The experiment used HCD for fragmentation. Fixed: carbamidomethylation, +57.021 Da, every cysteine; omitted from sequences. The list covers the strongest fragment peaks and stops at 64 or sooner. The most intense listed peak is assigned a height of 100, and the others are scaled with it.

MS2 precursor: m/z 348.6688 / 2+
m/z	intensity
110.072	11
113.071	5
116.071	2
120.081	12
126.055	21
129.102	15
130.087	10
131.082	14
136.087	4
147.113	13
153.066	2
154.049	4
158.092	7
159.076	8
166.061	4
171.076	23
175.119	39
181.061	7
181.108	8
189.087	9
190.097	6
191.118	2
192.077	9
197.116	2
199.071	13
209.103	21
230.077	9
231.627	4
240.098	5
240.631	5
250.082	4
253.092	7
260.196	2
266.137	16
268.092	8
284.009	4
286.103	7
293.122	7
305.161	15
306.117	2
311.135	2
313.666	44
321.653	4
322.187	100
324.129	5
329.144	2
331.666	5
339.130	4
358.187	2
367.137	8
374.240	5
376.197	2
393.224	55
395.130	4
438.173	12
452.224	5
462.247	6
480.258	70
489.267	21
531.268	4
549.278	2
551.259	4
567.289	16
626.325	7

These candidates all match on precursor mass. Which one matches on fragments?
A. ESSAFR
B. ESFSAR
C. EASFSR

The answer is A. Compare the matched b and y ions: 6 for A, 4 for B and 2 for C.

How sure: 99%
Marked peaks: 120.081 Imm-F | 131.082 int. SA-CO | 158.092 y(1)-NH3 | 159.076 int. SA | 175.119 y(1) | 189.087 a(2) | 199.071 b(2)-H2O | 231.627 y(4)-H2O++ | 240.631 y(4)++ | 286.103 b(3)-H2O | 305.161 y(2)-NH3 | 322.187 y(2) | 376.197 y(3)-NH3 | 393.224 y(3) | 462.247 y(4)-H2O | 480.258 y(4) | 549.278 y(5)-H2O | 567.289 y(5)